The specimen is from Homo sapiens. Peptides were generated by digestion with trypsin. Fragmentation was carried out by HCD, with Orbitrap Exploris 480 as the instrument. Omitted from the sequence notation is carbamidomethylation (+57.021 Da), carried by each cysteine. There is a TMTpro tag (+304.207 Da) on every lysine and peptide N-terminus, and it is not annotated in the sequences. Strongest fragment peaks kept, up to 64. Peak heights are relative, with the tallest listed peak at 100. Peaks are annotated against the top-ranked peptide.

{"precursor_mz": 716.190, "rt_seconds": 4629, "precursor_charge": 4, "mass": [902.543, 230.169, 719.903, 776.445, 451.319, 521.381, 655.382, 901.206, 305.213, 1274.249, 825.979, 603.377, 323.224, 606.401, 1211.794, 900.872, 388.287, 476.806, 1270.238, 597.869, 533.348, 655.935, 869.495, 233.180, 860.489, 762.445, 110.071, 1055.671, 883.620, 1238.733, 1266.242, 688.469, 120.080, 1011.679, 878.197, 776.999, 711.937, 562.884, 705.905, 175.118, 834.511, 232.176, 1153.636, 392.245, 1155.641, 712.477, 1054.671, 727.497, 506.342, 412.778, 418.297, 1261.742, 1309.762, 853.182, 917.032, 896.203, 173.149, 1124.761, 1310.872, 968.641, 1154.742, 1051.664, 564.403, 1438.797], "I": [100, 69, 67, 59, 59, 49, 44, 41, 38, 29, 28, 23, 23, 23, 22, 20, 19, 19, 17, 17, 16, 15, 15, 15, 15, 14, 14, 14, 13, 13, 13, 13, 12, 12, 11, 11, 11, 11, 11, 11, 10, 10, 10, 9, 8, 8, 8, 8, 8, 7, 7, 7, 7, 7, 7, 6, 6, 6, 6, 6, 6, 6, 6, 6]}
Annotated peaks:
cleaved tag	305.213
b1	392.245
b2^2+	412.778
y1	451.319
b3^2+	476.806
y3^2+	506.342
b4^2+	533.348
y4^2+	562.884
b5^2+	597.869
y5^2+	606.401
b6^2+	655.382
y6^2+	655.935
p-17^4+	711.937
y7^2+	712.477
b7^2+	719.903
b8^2+	776.445
y8^2+	776.999
b9^2+	825.979
y9^2+	834.511
b10-18^2+	860.489
b10^2+	869.495
y2	883.620
b11-18^2+	917.032
y3	1011.679
y4	1124.761
y5	1211.794
b6	1309.762
y6	1310.872
b7	1438.797
Interpretation: SKQLEDELVSLQKK (very high, 99%)
Modified residues: only the fixed ones | Calculated mass: 2860.7380 Da | Share of listed intensity explained: 47% | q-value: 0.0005 | Source protein: Tropomyosin alpha-1 chain (TPM1, P09493) | Position in protein: 36-49 | Order not fixed by the main ion series: none